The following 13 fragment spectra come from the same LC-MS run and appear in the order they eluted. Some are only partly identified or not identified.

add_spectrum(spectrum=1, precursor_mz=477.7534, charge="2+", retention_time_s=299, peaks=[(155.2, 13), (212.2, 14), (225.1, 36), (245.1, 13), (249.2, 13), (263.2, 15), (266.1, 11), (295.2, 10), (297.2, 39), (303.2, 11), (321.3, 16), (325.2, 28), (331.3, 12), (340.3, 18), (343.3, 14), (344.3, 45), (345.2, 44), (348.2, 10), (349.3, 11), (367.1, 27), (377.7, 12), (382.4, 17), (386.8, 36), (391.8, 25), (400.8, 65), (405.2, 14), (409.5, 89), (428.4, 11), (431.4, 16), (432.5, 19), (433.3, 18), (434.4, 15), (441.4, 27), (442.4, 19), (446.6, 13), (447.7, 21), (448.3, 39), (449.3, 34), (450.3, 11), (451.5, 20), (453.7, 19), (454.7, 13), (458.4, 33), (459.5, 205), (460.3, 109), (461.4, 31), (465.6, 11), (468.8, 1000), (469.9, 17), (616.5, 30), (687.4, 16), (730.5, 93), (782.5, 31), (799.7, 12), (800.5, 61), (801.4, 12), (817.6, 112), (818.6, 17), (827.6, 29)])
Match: HSNHPGGIK[Label:13C(6)15N(2)]
ID confidence: secure
Peak labels:
225.1 b2
325.2 y3
344.3 b7++
409.5 y8++
448.3 a4
458.4 b4-H2O
468.8 parent-H2O++
616.5 y6
730.5 y7
782.5 b8-H2O
817.6 y8
818.6 y8 M+1

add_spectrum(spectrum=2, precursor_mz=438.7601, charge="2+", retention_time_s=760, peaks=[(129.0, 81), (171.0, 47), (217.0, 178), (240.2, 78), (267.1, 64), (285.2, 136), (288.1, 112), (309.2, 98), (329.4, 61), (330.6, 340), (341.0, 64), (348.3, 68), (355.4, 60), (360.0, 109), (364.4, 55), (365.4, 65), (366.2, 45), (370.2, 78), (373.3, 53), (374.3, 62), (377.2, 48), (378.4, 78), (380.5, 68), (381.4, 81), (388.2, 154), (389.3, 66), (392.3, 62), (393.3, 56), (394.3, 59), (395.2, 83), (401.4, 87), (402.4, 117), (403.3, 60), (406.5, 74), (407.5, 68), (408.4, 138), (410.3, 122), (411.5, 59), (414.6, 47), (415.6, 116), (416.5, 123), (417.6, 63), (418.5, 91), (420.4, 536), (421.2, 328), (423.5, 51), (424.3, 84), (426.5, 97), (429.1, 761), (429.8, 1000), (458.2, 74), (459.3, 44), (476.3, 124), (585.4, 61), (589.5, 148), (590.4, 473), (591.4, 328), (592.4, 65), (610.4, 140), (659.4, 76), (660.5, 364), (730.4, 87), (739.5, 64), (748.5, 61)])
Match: TDALQGK[Label:13C(6)15N(2)]K[Label:13C(6)15N(2)]
ID confidence: secure
Peak labels:
217.0 b2
288.1 b3
330.6 y6++
348.3 y3
388.2 y7++
401.4 b4
429.8 parent-H2O++
476.3 y4
589.5 y5
660.5 y6

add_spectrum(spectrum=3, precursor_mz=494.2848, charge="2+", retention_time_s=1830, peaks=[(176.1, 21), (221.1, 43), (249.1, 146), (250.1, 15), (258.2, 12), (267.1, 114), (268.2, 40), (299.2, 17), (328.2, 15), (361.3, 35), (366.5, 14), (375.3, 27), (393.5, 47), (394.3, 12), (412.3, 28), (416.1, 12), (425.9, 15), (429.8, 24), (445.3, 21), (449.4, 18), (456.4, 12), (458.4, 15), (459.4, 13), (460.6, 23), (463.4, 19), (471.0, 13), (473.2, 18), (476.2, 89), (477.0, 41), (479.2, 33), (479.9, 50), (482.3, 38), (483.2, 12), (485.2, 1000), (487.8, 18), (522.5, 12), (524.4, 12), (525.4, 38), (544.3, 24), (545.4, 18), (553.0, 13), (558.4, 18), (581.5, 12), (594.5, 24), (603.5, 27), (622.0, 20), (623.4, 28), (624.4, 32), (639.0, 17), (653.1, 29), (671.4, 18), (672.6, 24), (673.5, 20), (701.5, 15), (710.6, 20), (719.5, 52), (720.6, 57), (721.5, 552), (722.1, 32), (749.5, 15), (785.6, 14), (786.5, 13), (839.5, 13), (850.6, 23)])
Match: EHPVLLNR[Label:13C(6)15N(4)]
ID confidence: secure
Peak labels:
249.1 b2-H2O
267.1 b2
361.3 y6++
412.3 y3
429.8 y7++
445.3 b4-H2O
485.2 parent-H2O++
525.4 y4
624.4 y5
721.5 y6

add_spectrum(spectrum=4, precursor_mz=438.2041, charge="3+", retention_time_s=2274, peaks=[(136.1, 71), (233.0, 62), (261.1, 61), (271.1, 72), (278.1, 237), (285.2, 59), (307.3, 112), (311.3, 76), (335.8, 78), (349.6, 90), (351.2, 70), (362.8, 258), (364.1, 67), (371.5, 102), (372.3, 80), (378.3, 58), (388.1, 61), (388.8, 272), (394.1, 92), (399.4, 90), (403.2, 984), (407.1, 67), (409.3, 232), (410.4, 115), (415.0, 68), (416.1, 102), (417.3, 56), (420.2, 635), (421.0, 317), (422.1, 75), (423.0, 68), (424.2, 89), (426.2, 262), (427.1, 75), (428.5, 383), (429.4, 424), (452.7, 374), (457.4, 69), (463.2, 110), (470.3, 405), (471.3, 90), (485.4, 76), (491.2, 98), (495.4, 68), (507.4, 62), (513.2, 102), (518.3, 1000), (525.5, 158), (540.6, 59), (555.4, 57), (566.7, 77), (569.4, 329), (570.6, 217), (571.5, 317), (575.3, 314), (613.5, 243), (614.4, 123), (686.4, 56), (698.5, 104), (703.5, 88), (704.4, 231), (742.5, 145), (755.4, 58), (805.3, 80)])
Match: YNMVPDHAEAR[Label:13C(6)15N(4)]
ID confidence: secure
Peak labels:
261.1 b2-NH3
278.1 b2
403.2 y7++
409.3 b3
420.2 b7-H2O++
429.4 b7++
452.7 y8++
491.2 b4-NH3
518.3 y9++
575.3 y10++
805.3 y7

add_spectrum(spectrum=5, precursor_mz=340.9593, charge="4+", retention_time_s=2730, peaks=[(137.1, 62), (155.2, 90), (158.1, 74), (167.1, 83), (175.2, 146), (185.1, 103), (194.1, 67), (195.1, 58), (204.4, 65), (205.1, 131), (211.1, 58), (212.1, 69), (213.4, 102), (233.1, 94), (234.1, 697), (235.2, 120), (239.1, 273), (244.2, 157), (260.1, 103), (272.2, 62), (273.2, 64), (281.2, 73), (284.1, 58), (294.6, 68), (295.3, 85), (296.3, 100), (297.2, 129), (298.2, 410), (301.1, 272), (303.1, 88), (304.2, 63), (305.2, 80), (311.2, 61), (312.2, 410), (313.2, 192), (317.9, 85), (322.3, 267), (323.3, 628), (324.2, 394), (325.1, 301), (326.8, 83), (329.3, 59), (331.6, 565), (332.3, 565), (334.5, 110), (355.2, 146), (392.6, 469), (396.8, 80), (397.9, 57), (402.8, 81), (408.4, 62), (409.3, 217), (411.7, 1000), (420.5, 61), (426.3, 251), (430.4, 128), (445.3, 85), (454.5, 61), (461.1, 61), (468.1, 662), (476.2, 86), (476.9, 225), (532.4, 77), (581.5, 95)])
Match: K[Label:13C(6)15N(2)]K[Label:13C(6)15N(2)]LSEYGLQLR[Label:13C(6)15N(4)]
ID confidence: secure
Peak labels:
167.1 y1-H2O
185.1 y1
273.2 b2
281.2 y2-NH3
298.2 y2
411.7 b7++
426.3 y3
468.1 b8++
532.4 b9++

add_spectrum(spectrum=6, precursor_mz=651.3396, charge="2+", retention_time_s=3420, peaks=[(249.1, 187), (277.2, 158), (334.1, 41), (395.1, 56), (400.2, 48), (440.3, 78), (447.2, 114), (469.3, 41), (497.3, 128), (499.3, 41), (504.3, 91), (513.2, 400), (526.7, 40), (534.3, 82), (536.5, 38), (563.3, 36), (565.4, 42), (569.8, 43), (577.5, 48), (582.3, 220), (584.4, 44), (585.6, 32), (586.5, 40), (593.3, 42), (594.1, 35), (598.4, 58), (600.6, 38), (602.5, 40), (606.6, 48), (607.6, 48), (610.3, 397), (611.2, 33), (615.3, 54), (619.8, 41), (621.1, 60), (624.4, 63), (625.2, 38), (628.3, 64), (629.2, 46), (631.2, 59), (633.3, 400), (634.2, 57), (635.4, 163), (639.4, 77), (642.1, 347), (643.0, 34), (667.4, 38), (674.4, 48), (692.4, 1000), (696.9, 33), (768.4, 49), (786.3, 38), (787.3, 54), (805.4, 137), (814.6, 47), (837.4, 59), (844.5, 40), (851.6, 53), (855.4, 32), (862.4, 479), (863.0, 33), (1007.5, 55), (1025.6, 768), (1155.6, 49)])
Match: YIYGIGTSTAQK
ID confidence: secure
Peak labels:
249.1 a2
277.2 b2
440.3 b3
447.2 y4
469.3 a4
497.3 b4
504.3 y10-H2O++
513.2 y10++
534.3 y5
582.3 a5
610.3 b5
611.2 b5 M+1
635.4 y6
639.4 a6
642.1 parent-H2O++
667.4 b6
674.4 y7-H2O
692.4 y7
768.4 b7
805.4 y8
837.4 b8-H2O
844.5 y9-H2O
855.4 b8
862.4 y9
1007.5 y10-H2O
1025.6 y10
1155.6 b11

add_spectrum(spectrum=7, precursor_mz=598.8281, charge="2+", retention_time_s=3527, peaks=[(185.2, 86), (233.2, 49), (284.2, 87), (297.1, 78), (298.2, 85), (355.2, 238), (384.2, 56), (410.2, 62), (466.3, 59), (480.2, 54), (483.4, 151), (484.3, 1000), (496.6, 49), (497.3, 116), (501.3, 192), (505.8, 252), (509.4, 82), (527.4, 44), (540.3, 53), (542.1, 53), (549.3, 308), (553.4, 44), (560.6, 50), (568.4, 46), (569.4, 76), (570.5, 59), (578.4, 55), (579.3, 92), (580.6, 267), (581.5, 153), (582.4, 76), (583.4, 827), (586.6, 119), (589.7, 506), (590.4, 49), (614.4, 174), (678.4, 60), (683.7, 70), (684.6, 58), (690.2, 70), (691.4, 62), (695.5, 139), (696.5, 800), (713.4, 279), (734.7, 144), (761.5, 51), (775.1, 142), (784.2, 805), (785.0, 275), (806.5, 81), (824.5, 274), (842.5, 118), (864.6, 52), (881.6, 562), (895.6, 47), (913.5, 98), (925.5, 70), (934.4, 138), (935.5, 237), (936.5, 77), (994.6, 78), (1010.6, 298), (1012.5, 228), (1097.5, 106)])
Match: VSEGQLVEAVR[Label:13C(6)15N(4)]
ID confidence: secure
Peak labels:
185.2 y1
284.2 y2
298.2 b3-H2O
355.2 y3 or b4-H2O
466.3 y4-H2O
483.4 b5-H2O
484.3 y4
501.3 b5
505.8 y9++
549.3 y10++
583.4 y5
589.7 parent-H2O++
614.4 b6
678.4 y6-H2O
695.5 b7-H2O
696.5 y6
713.4 b7
806.5 y7-H2O
824.5 y7
842.5 b8
864.6 y8-NH3
881.6 y8
895.6 b9-H2O
913.5 b9
994.6 b10-H2O
1010.6 y9
1012.5 b10
1097.5 y10

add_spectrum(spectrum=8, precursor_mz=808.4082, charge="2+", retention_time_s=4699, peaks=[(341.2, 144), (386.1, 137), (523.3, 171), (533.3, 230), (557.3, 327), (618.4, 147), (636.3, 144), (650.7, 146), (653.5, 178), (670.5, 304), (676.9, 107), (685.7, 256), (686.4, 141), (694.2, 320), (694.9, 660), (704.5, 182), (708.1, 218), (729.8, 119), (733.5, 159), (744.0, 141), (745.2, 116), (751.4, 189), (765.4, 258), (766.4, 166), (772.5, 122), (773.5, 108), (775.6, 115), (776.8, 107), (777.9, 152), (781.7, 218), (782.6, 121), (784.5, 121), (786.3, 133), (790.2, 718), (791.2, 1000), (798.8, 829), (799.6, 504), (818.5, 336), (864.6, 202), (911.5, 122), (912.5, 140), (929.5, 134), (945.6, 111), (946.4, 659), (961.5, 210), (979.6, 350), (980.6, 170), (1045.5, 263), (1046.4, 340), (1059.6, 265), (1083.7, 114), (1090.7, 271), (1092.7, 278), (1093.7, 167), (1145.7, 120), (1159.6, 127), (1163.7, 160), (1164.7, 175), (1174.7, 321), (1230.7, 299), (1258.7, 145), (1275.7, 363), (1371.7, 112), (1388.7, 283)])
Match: AENHAIDVFSENLR at M+1
ID confidence: probable
Peak labels:
523.3 b5
618.4 y5 or b6-H2O
636.3 b6
708.1 y12++
751.4 b7
765.4 y6
766.4 y6 M+1
772.5 y13++
798.8 parent-H2O++
864.6 y7
961.5 y8-H2O
979.6 y8
980.6 y8 M+1
1092.7 y9
1093.7 y9 M+1
1145.7 y10-H2O
1163.7 y10

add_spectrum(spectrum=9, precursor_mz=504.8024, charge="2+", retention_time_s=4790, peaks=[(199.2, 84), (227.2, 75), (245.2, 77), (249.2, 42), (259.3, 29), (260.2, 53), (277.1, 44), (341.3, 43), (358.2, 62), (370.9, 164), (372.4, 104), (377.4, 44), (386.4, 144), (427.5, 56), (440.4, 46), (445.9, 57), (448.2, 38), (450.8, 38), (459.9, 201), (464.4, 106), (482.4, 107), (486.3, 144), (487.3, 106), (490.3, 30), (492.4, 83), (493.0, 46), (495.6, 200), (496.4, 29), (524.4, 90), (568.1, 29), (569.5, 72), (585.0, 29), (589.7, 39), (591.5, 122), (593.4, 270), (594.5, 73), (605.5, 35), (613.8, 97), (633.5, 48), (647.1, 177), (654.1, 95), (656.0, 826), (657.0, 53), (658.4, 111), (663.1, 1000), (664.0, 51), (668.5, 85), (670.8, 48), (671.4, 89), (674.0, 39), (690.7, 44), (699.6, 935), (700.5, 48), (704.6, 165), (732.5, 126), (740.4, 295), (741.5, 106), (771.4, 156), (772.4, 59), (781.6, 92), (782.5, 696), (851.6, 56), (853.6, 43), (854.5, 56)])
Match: LINVEWVK[Label:13C(6)15N(2)]
ID confidence: favoured
Peak labels:
199.2 a2
227.2 b2
341.3 b3
668.5 y5
782.5 y6
854.5 b7

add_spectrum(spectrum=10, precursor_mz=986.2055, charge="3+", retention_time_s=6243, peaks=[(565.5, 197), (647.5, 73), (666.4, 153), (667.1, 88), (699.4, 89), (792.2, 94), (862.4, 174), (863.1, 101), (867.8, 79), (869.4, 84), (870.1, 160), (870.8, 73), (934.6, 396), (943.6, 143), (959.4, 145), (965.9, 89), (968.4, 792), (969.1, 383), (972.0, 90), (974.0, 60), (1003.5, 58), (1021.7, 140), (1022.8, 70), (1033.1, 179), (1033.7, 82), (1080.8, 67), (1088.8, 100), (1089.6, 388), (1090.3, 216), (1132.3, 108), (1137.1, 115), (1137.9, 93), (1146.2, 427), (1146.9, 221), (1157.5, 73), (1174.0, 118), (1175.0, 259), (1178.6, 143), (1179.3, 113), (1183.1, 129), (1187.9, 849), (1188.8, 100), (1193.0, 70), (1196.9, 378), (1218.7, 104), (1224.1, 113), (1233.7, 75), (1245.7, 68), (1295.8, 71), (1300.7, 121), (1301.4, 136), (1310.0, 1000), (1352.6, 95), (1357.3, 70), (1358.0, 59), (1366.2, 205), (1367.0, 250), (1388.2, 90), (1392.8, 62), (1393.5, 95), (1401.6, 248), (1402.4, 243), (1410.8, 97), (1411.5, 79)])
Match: ETIR[Label:13C(6)15N(4)]HPETDEIIIR[Label:13C(6)15N(4)]PDELITPEIAK[Label:13C(6)15N(2)]
ID confidence: secure
Peak labels:
565.5 y5
647.5 b5
666.4 y6
870.1 y15++
934.6 y16++
968.4 b16++
1021.7 y9
1022.8 y9 M+1
1033.1 b17++
1080.8 b18-H2O++
1089.6 b9 or b18++
1146.2 b19++
1187.9 b20-H2O++
1196.9 b20++
1218.7 b10
1233.7 y11
1310.0 b22++
1357.3 b23-H2O++
1366.2 b23++
1392.8 b24-H2O++

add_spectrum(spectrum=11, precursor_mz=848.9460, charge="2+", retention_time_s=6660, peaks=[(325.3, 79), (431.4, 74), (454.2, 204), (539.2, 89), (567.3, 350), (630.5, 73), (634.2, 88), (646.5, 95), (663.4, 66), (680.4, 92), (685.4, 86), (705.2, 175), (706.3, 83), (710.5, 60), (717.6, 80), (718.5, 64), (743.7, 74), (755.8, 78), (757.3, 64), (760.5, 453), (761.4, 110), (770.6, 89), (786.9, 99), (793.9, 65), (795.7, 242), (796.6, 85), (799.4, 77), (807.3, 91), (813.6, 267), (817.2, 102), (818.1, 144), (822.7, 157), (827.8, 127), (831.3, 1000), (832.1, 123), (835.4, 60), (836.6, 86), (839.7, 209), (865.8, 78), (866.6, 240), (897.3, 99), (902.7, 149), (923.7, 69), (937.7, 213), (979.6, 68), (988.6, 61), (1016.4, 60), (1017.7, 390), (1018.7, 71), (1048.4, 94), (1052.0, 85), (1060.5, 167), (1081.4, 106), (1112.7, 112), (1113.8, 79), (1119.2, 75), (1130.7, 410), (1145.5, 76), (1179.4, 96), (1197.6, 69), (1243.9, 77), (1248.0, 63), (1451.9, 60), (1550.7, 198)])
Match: [Delta:H(2)C(2)]-LANEILDAANNTGGAVK
ID confidence: probable
Peak labels:
325.3 b3
431.4 y5
454.2 b4
567.3 b5
646.5 y7
663.4 b6-NH3
680.4 b6
760.5 y8
761.4 y8 M+1
770.6 y16-H2O++
795.7 b7
796.6 b7 M+1
813.6 y9-H2O
831.3 y9
832.1 y9 M+1
866.6 b8
902.7 y10
937.7 b9
1017.7 y11
1018.7 y11 M+1
1112.7 y12-H2O
1130.7 y12
1243.9 y13
1451.9 b15
1550.7 b16

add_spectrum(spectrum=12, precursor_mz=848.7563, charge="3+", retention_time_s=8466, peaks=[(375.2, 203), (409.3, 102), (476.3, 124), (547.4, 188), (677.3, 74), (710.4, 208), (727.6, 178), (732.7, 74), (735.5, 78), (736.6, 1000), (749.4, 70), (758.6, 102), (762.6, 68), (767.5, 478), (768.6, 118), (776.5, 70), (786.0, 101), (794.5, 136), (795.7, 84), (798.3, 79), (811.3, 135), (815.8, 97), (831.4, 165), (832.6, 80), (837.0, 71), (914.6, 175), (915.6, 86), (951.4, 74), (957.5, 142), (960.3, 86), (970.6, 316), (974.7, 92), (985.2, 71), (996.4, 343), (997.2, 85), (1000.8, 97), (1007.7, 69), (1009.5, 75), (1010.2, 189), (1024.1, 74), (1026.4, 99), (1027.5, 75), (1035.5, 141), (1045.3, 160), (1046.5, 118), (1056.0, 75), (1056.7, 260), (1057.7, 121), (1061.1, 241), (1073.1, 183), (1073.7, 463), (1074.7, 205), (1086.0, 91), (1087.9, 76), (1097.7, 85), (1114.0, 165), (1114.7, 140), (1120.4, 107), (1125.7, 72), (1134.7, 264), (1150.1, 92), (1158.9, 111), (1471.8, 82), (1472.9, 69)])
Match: [Carbamidomethyl]-GNAQVVNAYVPLSEMFGYATSLR
ID confidence: uncertain
Peak labels:
375.2 y3
476.3 y4
547.4 y5
710.4 y6
727.6 y13-H2O++
736.6 y13++
749.4 y7-H2O
767.5 y7
768.6 y7 M+1
786.0 y14++
794.5 b8-NH3
811.3 b8
815.8 b15++
914.6 y8
915.6 y8 M+1
957.5 b9-NH3
960.3 y17++
1009.5 y18++
1035.5 b19++
1045.3 y9
1046.5 y9 M+1
1073.7 b10
1074.7 b10 M+1
1086.0 b20++
1158.9 y21++
1471.8 y13
1472.9 y13 M+1

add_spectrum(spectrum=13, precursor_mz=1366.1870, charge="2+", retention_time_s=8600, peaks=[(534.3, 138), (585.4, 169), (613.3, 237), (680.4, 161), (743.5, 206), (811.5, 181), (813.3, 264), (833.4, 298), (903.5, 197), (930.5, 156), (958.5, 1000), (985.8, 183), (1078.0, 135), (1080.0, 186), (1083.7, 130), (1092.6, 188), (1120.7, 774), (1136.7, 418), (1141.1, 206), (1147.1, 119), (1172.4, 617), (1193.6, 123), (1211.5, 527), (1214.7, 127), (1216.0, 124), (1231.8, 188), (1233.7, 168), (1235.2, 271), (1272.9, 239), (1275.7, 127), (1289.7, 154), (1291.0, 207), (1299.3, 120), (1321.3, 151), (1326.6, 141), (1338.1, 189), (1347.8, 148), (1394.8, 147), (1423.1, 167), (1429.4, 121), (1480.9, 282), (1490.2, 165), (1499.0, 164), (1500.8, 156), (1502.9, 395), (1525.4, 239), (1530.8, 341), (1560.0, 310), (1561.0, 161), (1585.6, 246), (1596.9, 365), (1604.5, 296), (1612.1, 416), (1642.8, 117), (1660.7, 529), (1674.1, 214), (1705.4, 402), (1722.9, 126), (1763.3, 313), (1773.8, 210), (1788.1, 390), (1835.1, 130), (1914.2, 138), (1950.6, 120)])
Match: [Delta:H(2)C(2)]-AGIEGLDEFLTGPTAIATSSEDAVAAAK
ID confidence: uncertain
Peak labels:
811.5 b8
930.5 a9 or y10-H2O
958.5 b9
1120.7 y12
1172.4 b11
1211.5 b12-H2O
1233.7 y13
1326.6 b13
1480.9 b15-H2O
1499.0 b15
1502.9 y16
1560.0 y17
1561.0 y17 M+1
1612.1 b16
1660.7 y18
1773.8 y19

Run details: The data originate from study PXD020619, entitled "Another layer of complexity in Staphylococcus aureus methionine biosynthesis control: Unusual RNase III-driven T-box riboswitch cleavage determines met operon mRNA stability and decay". The specimen is from Staphylococcus aureus subsp. aureus str. Newman. Enzymatic digestion was performed using trypsin. Spectra were acquired by CID fragmentation. Fragment tolerance: 0.5 m/z.